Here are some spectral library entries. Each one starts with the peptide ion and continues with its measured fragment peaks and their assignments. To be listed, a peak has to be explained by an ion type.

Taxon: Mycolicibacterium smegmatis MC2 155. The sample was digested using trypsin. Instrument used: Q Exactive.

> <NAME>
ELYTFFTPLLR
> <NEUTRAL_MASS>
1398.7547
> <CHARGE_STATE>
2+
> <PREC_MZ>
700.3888
102.056 / 11 (a1)
120.082 / 32 (immonium F)
136.077 / 100 (immonium Y)
158.094 / 6 (y1-17)
175.120 / 27 (y1)
183.150 / 9 (int PL-28)
211.145 / 10 (int PL)
215.140 / 76 (a2)
221.129 / 12 (int TF-28)
225.126 / 9 (b2-18)
237.124 / 12 (int YT-28)
243.137 / 29 (b2)
247.109 / 16 (int YT-18)
249.125 / 12 (int TF)
265.120 / 13 (int YT)
267.151 / 5 (int FF-28)
271.178 / 8 (y2-17)
295.146 / 4 (int FF)
324.231 / 5 (int PLL)
388.191 / 7 (b3-18)
481.317 / 15 (y4-17)
489.238 / 7 (b4-18)
498.344 / 34 (y4)
599.391 / 27 (y5)
746.460 / 58 (y6)
893.529 / 43 (y7)
994.580 / 35 (y8)
1157.640 / 13 (y9)
Confidence: high

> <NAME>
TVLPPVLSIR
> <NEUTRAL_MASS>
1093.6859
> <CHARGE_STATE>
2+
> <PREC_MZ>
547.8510
86.097 / 57 (immonium L/I)
112.087 / 4 (immonium R-17)
158.092 / 5 (y1-17)
169.134 / 14 (int PV-28)
173.129 / 100 (a2)
175.119 / 22 (y1)
183.149 / 11 (int LP-28)
195.113 / 4 (int PP)
197.129 / 12 (int PV)
201.124 / 74 (b2)
211.144 / 6 (int LP)
294.181 / 7 (int PPV)
296.197 / 3 (b3-18)
310.212 / 4 (int VLP)
342.724 / 21 (y6^2)
375.235 / 5 (y3)
391.250 / 47 (y7^2)
407.266 / 6 (int VLPP)
488.320 / 16 (y4)
494.298 / 4 (int PPVLS)
587.388 / 10 (y5)
684.441 / 51 (y6)
764.468 / 6 (y7-17)
781.493 / 54 (y7)
894.578 / 12 (y8)
Confidence: high

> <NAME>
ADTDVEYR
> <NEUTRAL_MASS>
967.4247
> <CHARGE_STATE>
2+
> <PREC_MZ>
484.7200
72.082 / 100 (immonium V)
74.061 / 61 (immonium T)
84.045 / 30 (immonium E-18)
88.040 / 20 (immonium D)
102.056 / 29 (immonium E)
112.087 / 15 (immonium R-17)
136.076 / 99 (immonium Y)
158.093 / 37 (y1-17)
159.077 / 78 (a2)
175.119 / 96 (y1)
187.072 / 56 (b2)
321.156 / 17 (y2-17)
338.182 / 78 (y2)
440.196 / 12 (y7-18^2)
449.216 / 12 (y3-18)
467.227 / 49 (y3)
566.292 / 68 (y4)
681.316 / 25 (y5)
782.368 / 28 (y6)
Confidence: high

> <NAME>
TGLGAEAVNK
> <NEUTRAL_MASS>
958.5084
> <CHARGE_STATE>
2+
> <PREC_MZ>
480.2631
72.082 / 5 (immonium V)
74.061 / 24 (a1)
84.045 / 7 (immonium E-18)
84.081 / 10 (immonium K-17)
86.097 / 100 (immonium L/I)
87.056 / 2 (immonium N)
101.071 / 4 (int GA-28)
102.056 / 3 (immonium E)
129.066 / 8 (int GA)
129.102 / 14 (y1-18)
130.087 / 4 (y1-17)
131.082 / 10 (a2)
143.118 / 10 (int GL-28)
147.113 / 8 (y1)
159.077 / 23 (b2)
171.113 / 8 (int GL)
173.093 / 3 (int AE-28)
201.087 / 8 (int AE)
228.136 / 2 (int GLG)
244.130 / 5 (y2-17)
254.150 / 2 (b3-18)
258.110 / 8 (int GAE)
261.156 / 22 (y2)
272.125 / 3 (int AEA)
272.159 / 2 (b3)
299.172 / 5 (int GLGA)
329.147 / 11 (int GAEA)
343.197 / 3 (y3-17)
360.224 / 5 (y3)
431.261 / 6 (y4)
560.301 / 5 (y5)
631.340 / 4 (y6)
688.364 / 24 (y7)
Confidence: high

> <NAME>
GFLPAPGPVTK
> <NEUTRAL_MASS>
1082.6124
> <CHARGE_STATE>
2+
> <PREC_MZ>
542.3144
84.082 / 65 (immonium K-17)
86.097 / 100 (immonium L/I)
120.081 / 26 (immonium F)
129.102 / 48 (y1-18)
130.087 / 38 (y1-17)
147.113 / 39 (y1)
177.102 / 40 (a2)
205.097 / 27 (b2)
226.119 / 9 (int APG)
248.161 / 7 (y2)
299.682 / 8 (y6^2)
355.198 / 7 (int GPVT)
383.727 / 6 (y8^2)
444.285 / 7 (y4)
501.303 / 7 (y5)
598.356 / 46 (y6)
669.394 / 6 (y7)
766.447 / 15 (y8)
Confidence: high